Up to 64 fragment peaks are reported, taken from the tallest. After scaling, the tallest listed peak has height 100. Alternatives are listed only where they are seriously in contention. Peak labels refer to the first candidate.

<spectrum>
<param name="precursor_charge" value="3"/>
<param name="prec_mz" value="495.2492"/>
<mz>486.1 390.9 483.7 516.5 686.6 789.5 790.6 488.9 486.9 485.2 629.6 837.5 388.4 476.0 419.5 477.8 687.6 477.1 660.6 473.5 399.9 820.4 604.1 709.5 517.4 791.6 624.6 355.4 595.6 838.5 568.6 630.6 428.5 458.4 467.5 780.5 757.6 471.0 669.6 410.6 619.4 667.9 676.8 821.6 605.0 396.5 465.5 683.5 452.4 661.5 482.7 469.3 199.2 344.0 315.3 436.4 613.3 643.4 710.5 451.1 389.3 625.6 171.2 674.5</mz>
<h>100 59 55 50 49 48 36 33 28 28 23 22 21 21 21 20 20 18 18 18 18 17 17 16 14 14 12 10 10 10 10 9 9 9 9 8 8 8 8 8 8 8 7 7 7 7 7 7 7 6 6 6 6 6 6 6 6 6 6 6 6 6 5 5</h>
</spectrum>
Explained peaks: 344.0 -> y7²⁺, 355.4 -> b7-H2O²⁺, 388.4 -> y4, 389.3 -> y4 M+1, 390.9 -> b8-H2O²⁺, 399.9 -> b8²⁺, 419.5 -> b9-H2O²⁺, 428.5 -> b9²⁺, 436.4 -> y9²⁺, 476.0 -> b10-H2O²⁺, 485.2 -> b10²⁺, 516.5 -> y5, 517.4 -> y5 M+1, 568.6 -> b12-H2O²⁺, 613.3 -> b6, 629.6 -> y6, 630.6 -> y6 M+1, 660.6 -> b14-H2O²⁺, 686.6 -> y7, 687.6 -> y7 M+1, 709.5 -> b7-H2O, 710.5 -> b7-H2O M+1, 757.6 -> y8, 780.5 -> b8-H2O, 837.5 -> b9-H2O, 838.5 -> b9-H2O M+1
Proposed sequence: EM[Oxidation]GHAANAGLQGALK
Confidence: almost certain
Also possible: none found
PTMs: oxidation on M2
Theoretical neutral mass: 1482.7249 Da
Cleavages seen: 6 of 14
Measured neutral mass: 1482.726 Da

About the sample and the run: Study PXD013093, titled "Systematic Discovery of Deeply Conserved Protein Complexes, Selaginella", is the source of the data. The sample was prepared from Selaginella moellendorffii. Digestion was done with trypsin. The peptides were measured on Orbitrap Fusion Lumos. The fragment scans are low resolution (about ±0.5 m/z).